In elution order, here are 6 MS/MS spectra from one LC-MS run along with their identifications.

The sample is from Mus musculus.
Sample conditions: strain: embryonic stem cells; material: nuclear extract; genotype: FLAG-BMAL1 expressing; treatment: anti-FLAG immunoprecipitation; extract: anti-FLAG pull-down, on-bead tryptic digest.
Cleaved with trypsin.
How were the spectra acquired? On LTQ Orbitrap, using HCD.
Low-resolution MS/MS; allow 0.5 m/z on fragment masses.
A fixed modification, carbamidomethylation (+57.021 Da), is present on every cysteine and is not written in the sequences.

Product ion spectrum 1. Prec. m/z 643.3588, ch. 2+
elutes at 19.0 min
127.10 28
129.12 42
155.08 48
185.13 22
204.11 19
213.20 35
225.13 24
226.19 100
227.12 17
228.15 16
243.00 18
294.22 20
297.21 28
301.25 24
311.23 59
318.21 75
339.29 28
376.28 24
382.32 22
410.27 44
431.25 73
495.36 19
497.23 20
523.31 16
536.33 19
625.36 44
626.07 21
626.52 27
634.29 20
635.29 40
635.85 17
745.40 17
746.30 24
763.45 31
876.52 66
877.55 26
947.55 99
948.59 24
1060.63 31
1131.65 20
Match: GPALAIQSGDKTK
Confidence: very high, 99%
Next best: nothing close
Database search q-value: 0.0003; Observed mass: 1284.703 Da
Fragment matches:
127.10	a2
129.12	y1-H2O
155.08	b2
226.19	b3
311.23	a4
318.21	y6^2
339.29	b4
376.28	y3
382.32	a5 or y7^2
410.27	b5
495.36	a6
523.31	b6
635.29	y6
745.40	y7-H2O
746.30	y7-NH3
763.45	y7
876.52	y8
877.55	y8 iso1
947.55	y9
948.59	y9 iso1
1060.63	y10
1131.65	y11

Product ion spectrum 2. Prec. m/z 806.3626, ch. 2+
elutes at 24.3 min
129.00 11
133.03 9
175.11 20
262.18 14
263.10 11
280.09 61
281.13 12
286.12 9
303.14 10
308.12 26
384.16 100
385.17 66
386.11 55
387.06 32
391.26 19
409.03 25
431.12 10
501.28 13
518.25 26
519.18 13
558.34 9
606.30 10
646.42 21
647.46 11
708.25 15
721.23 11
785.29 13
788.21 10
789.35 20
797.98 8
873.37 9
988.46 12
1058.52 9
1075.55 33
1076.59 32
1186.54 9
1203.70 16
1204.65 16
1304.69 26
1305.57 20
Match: CFTQSDNLQSQQR
Confidence: very high, 99%
Next best: nothing close
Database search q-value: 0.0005; Observed mass: 1610.711 Da
Fragment matches:
133.03	a1
175.11	y1
280.09	a2
286.12	y2-NH3
303.14	y2
308.12	b2
391.26	b3-H2O
409.03	b3
431.12	y3
501.28	y4-NH3
518.25	y4
606.30	b5-H2O
646.42	y5
647.46	y5 iso1
721.23	b6-H2O
873.37	y7
988.46	y8
1058.52	y9-NH3
1075.55	y9
1186.54	y10-NH3
1203.70	y10
1304.69	y11
1305.57	y11 iso1

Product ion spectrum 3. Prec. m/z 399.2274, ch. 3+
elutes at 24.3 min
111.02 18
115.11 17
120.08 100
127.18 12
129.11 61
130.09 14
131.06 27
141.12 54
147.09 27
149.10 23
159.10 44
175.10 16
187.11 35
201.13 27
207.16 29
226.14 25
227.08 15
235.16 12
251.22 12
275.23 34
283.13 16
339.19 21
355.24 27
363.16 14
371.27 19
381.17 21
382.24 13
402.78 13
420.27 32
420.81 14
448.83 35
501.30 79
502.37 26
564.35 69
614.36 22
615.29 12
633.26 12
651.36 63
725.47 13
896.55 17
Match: ADLGPQLPEKK
Confidence: very high, 99%
Next best: nothing close
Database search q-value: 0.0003; Organism: Mus musculus; Observed mass: 1194.660 Da
Fragment matches:
129.11	y1-H2O
147.09	y1
159.10	a2
187.11	b2
251.22	y4^2
275.23	y2
339.19	b4-H2O or b7-H2O^2
420.27	y7^2
448.83	y8^2
501.30	y4
502.37	y4 iso1
614.36	y5
615.29	y5 iso1
725.47	y6-NH3
896.55	y8

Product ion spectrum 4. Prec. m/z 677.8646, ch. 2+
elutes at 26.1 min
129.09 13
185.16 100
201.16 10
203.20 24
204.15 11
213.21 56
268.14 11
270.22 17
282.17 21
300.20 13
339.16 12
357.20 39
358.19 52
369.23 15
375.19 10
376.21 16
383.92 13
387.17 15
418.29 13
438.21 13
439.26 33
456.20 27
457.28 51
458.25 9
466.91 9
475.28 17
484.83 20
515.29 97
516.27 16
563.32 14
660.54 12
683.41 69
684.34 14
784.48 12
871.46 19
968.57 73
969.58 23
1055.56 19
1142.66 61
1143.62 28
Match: VLSSPSTPAPPSSK
Confidence: very high, 99%
Next best: nothing close
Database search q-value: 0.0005; Organism: Mus musculus; Observed mass: 1353.715 Da
Fragment matches:
129.09	y1-H2O
185.16	a2
213.21	b2
282.17	b3-H2O
300.20	b3
369.23	b4-H2O
383.92	y8-H2O^2
387.17	b4
418.29	y4
484.83	y10^2
515.29	y5
516.27	y5 iso1
683.41	y7
684.34	y7 iso1
784.48	y8
871.46	y9
968.57	y10
969.58	y10 iso1
1055.56	y11
1142.66	y12
1143.62	y12 iso1

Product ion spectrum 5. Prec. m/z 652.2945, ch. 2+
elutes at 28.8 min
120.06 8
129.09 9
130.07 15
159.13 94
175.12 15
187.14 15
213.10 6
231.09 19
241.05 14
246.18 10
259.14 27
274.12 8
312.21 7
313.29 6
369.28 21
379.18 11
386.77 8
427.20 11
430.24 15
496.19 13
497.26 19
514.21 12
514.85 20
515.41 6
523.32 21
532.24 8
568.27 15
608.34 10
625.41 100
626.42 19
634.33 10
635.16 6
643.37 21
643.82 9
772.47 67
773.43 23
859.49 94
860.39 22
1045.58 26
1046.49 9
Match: EEWSFGAQGHR
Confidence: very high, 99%
Next best: nothing close
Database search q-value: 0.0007; Organism: Mus musculus; Observed mass: 1302.574 Da
Fragment matches:
120.06	immonium F
159.13	immonium W
175.12	y1
231.09	a2
259.14	b2
312.21	y2
369.28	y3
386.77	y7^2
427.20	b3-H2O
430.24	y8^2
497.26	y4
514.21	b4-H2O
523.32	y9^2
532.24	b4
568.27	y5
608.34	y6-NH3
625.41	y6
626.42	y6 iso1
643.37	p-H2O^2
772.47	y7
773.43	y7 iso1
859.49	y8
860.39	y8 iso1
1045.58	y9
1046.49	y9 iso1

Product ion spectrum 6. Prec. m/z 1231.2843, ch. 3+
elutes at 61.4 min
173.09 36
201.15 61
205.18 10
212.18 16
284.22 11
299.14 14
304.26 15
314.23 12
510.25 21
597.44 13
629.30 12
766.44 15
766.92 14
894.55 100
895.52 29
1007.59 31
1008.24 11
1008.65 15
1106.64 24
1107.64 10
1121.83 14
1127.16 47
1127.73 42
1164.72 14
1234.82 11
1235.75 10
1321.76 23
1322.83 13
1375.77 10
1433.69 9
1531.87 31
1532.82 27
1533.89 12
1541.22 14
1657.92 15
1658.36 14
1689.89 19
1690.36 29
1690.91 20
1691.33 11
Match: SLLPNSSQDELM[Oxidation]EVEKSEQPLSQVLPSLSPEHK
Confidence: high, 90%
Next best: nothing close
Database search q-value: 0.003; Organism: Mus musculus; Observed mass: 3690.831 Da
Fragment matches:
173.09	a2
201.15	b2
284.22	y2
299.14	y5^2
314.23	b3
510.25	y4
597.44	y5 or y16^3
766.44	y14^2
894.55	y8
895.52	y8 iso1
1007.59	y9
1008.24	b18-H2O^2
1106.64	y10
1107.64	y10 iso1
1127.16	y30^3
1164.72	y31^3
1234.82	y11
1235.75	y11 iso1
1321.76	y12
1322.83	y12 iso1
1375.77	y24^2
1433.69	y25^2
1531.87	y14
1532.82	y14 iso1
1541.22	y27^2
1689.89	y30^2